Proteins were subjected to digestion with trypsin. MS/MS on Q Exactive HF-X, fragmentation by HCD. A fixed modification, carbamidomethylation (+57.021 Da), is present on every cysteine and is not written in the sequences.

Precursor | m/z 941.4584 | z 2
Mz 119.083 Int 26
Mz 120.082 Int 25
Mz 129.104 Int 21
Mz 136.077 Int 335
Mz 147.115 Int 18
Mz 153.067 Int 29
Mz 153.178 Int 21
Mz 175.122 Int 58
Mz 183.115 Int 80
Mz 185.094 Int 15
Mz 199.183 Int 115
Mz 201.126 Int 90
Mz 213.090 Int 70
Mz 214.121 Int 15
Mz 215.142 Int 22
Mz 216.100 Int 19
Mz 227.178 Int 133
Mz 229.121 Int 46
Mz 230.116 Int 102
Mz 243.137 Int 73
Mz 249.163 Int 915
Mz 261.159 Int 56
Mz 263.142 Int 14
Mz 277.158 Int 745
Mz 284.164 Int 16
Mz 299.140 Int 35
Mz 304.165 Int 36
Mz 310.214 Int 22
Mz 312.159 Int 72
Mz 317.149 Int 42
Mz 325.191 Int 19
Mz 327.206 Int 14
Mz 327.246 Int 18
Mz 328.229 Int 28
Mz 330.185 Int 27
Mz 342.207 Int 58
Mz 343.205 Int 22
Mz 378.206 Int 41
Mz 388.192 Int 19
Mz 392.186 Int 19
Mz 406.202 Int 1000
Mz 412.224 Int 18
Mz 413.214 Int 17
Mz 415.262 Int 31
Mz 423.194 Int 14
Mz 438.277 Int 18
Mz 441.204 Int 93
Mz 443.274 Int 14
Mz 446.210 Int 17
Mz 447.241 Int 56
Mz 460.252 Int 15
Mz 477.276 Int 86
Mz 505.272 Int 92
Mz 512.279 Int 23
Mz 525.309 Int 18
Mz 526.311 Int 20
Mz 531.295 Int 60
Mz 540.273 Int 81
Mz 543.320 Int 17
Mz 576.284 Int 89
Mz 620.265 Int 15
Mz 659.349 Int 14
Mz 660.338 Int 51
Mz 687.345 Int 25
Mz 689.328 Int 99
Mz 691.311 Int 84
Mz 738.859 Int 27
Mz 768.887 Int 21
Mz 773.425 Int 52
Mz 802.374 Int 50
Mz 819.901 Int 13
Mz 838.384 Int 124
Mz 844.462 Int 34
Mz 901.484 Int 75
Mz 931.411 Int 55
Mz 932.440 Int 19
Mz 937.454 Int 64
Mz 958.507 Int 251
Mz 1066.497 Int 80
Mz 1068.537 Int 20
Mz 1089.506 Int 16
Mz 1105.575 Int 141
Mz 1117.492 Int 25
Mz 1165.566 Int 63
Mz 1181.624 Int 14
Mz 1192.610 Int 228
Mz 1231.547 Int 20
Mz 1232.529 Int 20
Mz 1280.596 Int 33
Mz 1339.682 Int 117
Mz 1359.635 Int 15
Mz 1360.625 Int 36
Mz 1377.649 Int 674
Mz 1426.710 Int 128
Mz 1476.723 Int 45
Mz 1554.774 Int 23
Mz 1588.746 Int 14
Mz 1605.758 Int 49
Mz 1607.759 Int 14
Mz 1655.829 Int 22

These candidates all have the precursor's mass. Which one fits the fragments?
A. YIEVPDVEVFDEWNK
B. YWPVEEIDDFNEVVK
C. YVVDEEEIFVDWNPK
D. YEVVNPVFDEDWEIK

Option A: YIEVPDVEVFDEWNK. Series b and y, matched ions: 18 for A, 1 for B, 2 for C and 2 for D.

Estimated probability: 0.99
What each peak is: imm. F 120.08 | y1-H2O 129.10 | imm. Y 136.08 | y1 147.12 | internal PD-CO 185.09 | internal EV-CO 201.13 | internal PD 213.09 | internal IE-CO 215.14 | internal EV 229.12 | internal IE 243.14 | a2 249.16 | y2 261.16 | b2 277.16 | internal VPD 312.16 | internal IEV 342.21 | a3 378.21 | b3-H2O 388.19 | b3 406.20 | internal EVPD 441.20 | y3 447.24 | a4 477.28 | b4 505.27 | internal PDVEV 540.27 | y4 576.28 | internal PDVEVF 687.35 | y11^2 689.33 | y5 691.31 | y12^2 738.86 | y6 838.38 | y7 937.45 | y8 1066.50 | y9 1165.57 | y10 1280.60 | y11-H2O 1359.64 | y11-NH3 1360.63 | y11 1377.65 | y12 1476.72 | y13-NH3 1588.75 | y13 1605.76